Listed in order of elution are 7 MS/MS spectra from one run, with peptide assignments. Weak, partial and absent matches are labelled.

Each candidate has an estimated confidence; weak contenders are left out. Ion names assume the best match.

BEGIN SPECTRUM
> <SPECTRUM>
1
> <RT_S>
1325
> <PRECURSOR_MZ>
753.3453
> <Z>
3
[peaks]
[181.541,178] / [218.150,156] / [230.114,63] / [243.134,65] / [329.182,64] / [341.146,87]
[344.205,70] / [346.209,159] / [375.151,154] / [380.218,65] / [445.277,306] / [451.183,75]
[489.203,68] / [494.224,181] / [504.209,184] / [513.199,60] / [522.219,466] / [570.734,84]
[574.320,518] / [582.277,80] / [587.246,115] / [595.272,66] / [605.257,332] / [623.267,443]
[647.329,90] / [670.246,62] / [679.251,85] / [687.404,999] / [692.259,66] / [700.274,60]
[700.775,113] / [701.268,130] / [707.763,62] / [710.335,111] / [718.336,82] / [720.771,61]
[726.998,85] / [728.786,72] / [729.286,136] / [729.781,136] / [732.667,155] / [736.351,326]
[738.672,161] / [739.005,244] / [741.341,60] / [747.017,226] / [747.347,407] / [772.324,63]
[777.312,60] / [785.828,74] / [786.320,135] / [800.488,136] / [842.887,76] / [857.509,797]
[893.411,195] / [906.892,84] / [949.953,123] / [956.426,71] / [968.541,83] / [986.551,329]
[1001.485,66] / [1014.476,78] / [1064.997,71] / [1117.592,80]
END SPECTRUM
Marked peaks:
y2: 218.150
b3: 230.114
EL internal: 243.134
y3-NH3: 329.182
b4-H2O: 341.146
y6++: 344.205
y3: 346.209
y4: 445.277
y5: 574.320
y6: 687.404
b12-H2O++: 692.259
b12++: 701.268
b13-H2O++: 720.771
b13++: 729.781
precursor-H2O+++: 747.347
b14-H2O++: 777.312
b14++: 786.320
y7: 800.488
y8: 857.509
y9-H2O: 968.541
y9: 986.551
y10: 1117.592
Leading candidate: GATELTHEDYMEGILEVQAK with an aluminium ion in place of three protons (+23.958 Da); the site is not settled (fairly high)
Protein match: 26S proteasome regulatory subunit 6A (PSMC3, P17980); Organism: Homo sapiens; Measured neutral mass: 2257.014 Da

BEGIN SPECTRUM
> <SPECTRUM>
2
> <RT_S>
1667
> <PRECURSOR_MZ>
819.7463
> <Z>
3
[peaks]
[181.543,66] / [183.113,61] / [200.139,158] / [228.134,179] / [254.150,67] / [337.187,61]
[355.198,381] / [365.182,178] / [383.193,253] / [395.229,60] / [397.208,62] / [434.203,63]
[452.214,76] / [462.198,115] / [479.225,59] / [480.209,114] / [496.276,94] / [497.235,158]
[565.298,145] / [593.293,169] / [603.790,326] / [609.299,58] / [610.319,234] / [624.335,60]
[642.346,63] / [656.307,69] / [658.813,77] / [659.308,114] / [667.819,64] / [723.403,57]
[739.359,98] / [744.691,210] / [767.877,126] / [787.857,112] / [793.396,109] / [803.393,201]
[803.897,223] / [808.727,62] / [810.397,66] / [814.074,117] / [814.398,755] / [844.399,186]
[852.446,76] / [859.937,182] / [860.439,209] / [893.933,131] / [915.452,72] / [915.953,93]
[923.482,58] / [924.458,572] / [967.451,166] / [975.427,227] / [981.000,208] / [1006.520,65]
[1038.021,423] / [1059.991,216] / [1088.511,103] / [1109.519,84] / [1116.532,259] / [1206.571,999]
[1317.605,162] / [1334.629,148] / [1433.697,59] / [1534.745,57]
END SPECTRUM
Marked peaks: no ion series assigned
Leading candidate: no peptide assigned
Measured neutral mass: 2456.217 Da

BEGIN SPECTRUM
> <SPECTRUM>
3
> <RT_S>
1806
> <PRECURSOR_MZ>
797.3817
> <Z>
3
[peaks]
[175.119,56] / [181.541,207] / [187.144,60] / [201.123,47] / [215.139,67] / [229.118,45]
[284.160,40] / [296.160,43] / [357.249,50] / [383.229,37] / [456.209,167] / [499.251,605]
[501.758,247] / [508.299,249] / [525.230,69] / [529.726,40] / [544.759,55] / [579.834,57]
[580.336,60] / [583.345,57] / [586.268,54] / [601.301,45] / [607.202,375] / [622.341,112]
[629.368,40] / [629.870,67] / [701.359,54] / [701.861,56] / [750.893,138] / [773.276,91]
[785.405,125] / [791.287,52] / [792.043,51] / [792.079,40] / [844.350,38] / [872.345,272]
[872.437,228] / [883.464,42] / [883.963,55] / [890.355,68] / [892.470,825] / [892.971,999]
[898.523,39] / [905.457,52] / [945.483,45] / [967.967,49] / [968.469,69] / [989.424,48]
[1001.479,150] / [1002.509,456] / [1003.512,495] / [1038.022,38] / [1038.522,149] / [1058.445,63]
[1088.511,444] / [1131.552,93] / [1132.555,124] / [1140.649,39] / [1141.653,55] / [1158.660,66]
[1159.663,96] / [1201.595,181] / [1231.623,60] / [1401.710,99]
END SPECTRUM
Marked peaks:
y1: 175.119
SL internal: 201.123
PSV internal: 284.160
PSVV internal: 383.229
b4: 456.209
y4: 508.299
y9++: 544.759
PSVVSL internal: 583.345
y10++: 601.301
b5: 607.202
y5: 622.341
y12++: 701.359
y12++ iso1: 701.861
y13++: 750.893
b7-H2O: 773.276
y6: 785.405
b7: 791.287
b8-H2O: 872.345
y7: 872.437
y16-H2O++: 883.464
y16-NH3++: 883.963
b8: 890.355
y16++: 892.470
y16++ iso1: 892.971
y17++: 967.967
y17++ iso1: 968.469
b9: 989.424
y8: 1001.479
b10-H2O: 1058.445
y9: 1088.511
y10: 1201.595
y12: 1401.710
Leading candidate: TPEQC(triox)PSVVSLLSESYNPHVR (fairly high)
PTMs: trioxidation on C5; Elemental formula: C101H160N28O37S; Precursor mass error: +0.5 ppm; Bond coverage: 13 of 20; Protein match: 26S proteasome non-ATPase regulatory subunit 1 (PSMD1, Q99460); Organism: Homo sapiens; Measured neutral mass: 2389.123 Da

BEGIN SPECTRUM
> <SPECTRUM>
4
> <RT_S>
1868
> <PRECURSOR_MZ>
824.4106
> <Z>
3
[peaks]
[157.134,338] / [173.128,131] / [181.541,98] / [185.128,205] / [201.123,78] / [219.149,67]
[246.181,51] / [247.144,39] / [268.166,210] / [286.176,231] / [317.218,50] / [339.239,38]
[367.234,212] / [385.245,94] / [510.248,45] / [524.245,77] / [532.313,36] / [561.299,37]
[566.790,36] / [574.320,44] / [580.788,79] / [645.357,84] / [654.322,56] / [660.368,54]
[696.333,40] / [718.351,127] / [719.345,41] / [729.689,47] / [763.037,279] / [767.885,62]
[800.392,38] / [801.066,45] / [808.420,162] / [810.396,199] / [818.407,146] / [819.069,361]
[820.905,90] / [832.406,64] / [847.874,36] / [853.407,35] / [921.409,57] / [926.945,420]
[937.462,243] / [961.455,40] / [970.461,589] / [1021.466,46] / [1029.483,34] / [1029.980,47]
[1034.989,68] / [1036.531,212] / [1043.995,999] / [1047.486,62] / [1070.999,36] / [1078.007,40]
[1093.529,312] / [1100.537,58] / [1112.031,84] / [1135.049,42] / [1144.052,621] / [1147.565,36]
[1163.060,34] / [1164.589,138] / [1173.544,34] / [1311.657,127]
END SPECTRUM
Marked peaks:
a2: 157.134
TV-CO internal: 173.128
b2: 185.128
TV internal: 201.123
VF-CO internal: 219.149
y2: 246.181
VF internal: 247.144
b3-H2O: 268.166
b3: 286.176
y3: 317.218
b4-H2O: 367.234
b4: 385.245
b10++: 524.245
b5: 532.313
y5: 574.320
b11++: 580.788
y6: 645.357
b12++: 654.322
b13++: 718.351
y20+++: 763.037
b14++: 767.885
y7: 808.420
precursor-H2O+++: 818.407
b15++: 832.406
b8: 853.407
y16++: 926.945
y8: 937.462
y17-H2O++: 961.455
y17++: 970.461
b10-H2O: 1029.483
y18-H2O++: 1034.989
y9: 1036.531
y18++: 1043.995
b10: 1047.486
b19++: 1078.007
y19++: 1093.529
y20-H2O++: 1135.049
y20++: 1144.052
y10-NH3: 1147.565
b21++: 1163.060
y10: 1164.589
y11: 1311.657
Leading candidate: AITVFSPDGHLFQVEYAQEAVK, carrying a sodium ion in place of a proton (+21.982 Da) at an undetermined site (fairly high)
Measured neutral mass: 2470.210 Da

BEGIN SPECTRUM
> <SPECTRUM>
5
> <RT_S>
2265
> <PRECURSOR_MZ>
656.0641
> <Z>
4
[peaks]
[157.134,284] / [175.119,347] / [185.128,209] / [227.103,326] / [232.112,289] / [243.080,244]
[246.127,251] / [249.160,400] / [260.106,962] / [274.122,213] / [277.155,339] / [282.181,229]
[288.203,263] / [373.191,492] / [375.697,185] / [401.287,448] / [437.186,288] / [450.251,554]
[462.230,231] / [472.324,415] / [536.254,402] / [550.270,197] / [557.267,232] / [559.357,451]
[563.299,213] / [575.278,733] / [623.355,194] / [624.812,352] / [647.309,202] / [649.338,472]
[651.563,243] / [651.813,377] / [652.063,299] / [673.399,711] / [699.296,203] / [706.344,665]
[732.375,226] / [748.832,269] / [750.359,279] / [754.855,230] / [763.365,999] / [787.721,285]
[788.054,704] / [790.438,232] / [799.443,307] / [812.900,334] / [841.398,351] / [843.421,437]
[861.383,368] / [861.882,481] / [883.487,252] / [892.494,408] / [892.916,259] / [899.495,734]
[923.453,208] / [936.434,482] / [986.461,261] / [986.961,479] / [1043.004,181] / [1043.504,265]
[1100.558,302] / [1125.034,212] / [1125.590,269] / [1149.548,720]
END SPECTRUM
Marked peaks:
AL-CO internal: 157.134
y1: 175.119
AL internal: 185.128
PE internal: 227.103
a2: 232.112
C(cam)L-CO internal: 246.127
LY-CO internal: 249.160
b2: 260.106
C(cam)L internal: 274.122
LY internal: 277.155
y2: 288.203
b3: 373.191
y3: 401.287
C(cam)LY internal: 437.186
y8++: 450.251
y4: 472.324
b4: 536.254
C(cam)LYL internal: 550.270
y5: 559.357
y10++: 575.278
y11++: 624.812
b5: 649.338
precursor-H2O++++: 651.563
precursor-NH3++++: 651.813
precursor-NH3++++ iso1: 652.063
y6: 673.399
y12++: 706.344
b6-H2O: 732.375
y13-NH3++: 754.855
y13++: 763.365
y14++: 812.900
y15++: 892.916
y8: 899.495
y16++: 936.434
y17++: 986.961
y18++: 1043.504
y19++: 1125.034
y10: 1149.548
Leading candidate: VC(cam)LYLTSC(cam)VNYVPEPENSALLR plus an aluminium ion in place of three protons (+23.958 Da), site not determined (fairly high)
Protein match: 26S proteasome non-ATPase regulatory subunit 2 (PSMD2, Q13200); Organism: Homo sapiens; Measured neutral mass: 2620.227 Da

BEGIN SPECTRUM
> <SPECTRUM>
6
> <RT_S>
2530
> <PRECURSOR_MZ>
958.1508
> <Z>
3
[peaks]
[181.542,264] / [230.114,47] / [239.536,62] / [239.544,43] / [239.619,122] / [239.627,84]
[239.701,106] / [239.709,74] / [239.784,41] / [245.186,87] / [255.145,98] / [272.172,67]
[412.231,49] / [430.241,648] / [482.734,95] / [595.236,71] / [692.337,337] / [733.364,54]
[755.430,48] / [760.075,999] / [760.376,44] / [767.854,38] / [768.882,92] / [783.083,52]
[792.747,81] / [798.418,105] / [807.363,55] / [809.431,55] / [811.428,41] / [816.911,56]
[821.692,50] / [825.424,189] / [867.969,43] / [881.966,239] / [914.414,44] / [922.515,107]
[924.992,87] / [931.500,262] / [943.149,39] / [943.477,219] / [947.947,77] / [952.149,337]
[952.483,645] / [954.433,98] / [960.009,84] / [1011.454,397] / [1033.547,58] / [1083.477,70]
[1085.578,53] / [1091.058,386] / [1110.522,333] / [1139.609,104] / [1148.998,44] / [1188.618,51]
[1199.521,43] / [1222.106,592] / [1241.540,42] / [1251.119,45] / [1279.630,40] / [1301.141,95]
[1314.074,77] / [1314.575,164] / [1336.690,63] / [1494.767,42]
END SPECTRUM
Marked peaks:
TQ internal: 230.114
y2-NH3: 255.145
y2: 272.172
y4-H2O: 412.231
y4: 430.241
b8++: 482.734
b5: 595.236
y6: 692.337
b13++: 733.364
b14-NH3++: 760.376
b14++: 768.882
y7: 807.363
b15-NH3++: 816.911
b15++: 825.424
b16++: 881.966
b17++: 931.500
precursor-H2O+++: 952.149
precursor-NH3+++: 952.483
y8: 954.433
b18++: 960.009
y9: 1011.454
b19++: 1033.547
b20++: 1091.058
y10: 1110.522
y21++: 1139.609
y22-NH3++: 1188.618
b22++: 1222.106
b24++: 1301.141
y12: 1336.690
y14: 1494.767
Leading candidate: YTQSN(deam)GRRPFGISALIVGFDFDGTPR (fairly high)
PTMs: deamidation on N5; Elemental formula: C129H194N36O39; Precursor mass error: +0.1 ppm; Bond coverage: 13 of 25; Protein match: Proteasome subunit alpha type-7 (PSMA7, O14818); Organism: Homo sapiens; Measured neutral mass: 2871.431 Da

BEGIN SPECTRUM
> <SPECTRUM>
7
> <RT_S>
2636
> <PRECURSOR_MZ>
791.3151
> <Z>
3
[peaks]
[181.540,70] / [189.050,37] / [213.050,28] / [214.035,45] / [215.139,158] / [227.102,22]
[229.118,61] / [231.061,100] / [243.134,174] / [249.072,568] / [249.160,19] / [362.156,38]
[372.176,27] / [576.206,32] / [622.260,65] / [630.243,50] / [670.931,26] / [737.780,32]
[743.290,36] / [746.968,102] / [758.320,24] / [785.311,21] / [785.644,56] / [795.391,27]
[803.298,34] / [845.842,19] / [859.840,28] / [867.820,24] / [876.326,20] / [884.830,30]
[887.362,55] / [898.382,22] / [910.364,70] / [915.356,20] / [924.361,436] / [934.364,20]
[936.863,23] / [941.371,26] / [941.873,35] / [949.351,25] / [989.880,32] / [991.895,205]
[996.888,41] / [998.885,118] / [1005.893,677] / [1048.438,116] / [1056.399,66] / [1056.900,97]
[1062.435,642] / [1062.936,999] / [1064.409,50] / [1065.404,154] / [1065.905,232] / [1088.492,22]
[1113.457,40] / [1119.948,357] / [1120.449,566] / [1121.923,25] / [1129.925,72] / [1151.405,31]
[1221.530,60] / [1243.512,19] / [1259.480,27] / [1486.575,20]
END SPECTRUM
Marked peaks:
a2: 215.139
y2-H2O: 231.061
b2: 243.134
y2: 249.072
y3: 362.156
b3: 372.176
b6: 758.320
precursor-H2O+++: 785.311
precursor-NH3+++: 785.644
b7: 887.362
y7: 898.382
b9: 1113.457
y10: 1259.480
Leading candidate: IEEEEQEPEPPEPFEYIDD and a calcium ion in place of two protons (+37.947 Da), position not fixed by the fragments (low)
Measured neutral mass: 2370.923 Da

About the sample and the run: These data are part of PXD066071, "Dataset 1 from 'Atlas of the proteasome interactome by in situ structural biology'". Sample source (organism): Homo sapiens. Sample conditions: treatment: in situ SDA crosslinking with UV; fraction: SEC fraction 6. The proteins were cleaved with trypsin. The spectra were recorded on Orbitrap Eclipse.